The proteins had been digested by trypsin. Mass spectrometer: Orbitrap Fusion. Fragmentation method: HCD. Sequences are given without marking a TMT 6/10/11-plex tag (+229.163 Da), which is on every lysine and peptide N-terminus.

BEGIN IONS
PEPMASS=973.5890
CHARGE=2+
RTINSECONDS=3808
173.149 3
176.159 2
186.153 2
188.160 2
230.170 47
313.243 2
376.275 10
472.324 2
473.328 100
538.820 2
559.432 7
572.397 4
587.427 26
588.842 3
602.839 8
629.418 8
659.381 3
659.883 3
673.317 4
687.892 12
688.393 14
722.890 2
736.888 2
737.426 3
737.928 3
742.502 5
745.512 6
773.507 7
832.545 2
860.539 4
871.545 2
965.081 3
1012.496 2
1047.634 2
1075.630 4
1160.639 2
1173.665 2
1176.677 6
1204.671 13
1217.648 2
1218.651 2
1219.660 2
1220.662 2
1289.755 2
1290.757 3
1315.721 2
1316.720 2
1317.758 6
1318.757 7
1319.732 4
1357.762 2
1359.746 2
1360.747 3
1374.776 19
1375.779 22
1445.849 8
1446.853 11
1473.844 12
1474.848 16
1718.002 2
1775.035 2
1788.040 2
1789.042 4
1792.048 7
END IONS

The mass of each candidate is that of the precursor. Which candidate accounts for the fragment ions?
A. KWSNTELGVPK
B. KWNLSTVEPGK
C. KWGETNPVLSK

Option A, KWSNTELGVPK. Matched b and y fragment ions: 20 for A, 6 for B and 5 for C.

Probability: 0.99
Peak annotations:
m/z 376.28: y1
m/z 473.33: y2
m/z 572.40: y3
m/z 629.42: y4
m/z 742.50: y5
m/z 871.55: y6
m/z 1173.67: y9
m/z 1359.75: y10
m/z 587.43: b1
m/z 773.51: b2
m/z 860.54: b3
m/z 1075.63: b5
m/z 1204.67: b6
m/z 602.84: b6++
m/z 1317.76: b7
m/z 659.38: b7++
m/z 1374.78: b8
m/z 687.89: b8++
m/z 1473.84: b9
m/z 737.43: b9++
m/z 1357.76: b8-NH3
m/z 559.43: a1
m/z 745.51: a2
m/z 832.55: a3
m/z 1047.63: a5
m/z 1176.68: a6
m/z 1289.76: a7
m/z 1445.85: a9
m/z 965.08: p-NH3++
m/z 230.17: cleaved tag
m/z 659.88: b7++ 13C
m/z 688.39: b8++ 13C
m/z 737.93: b9++ 13C
m/z 1290.76: a7 13C
m/z 1318.76: b7 13C
m/z 1360.75: y10 13C
m/z 1375.78: b8 13C
m/z 1446.85: a9 13C
m/z 1474.85: b9 13C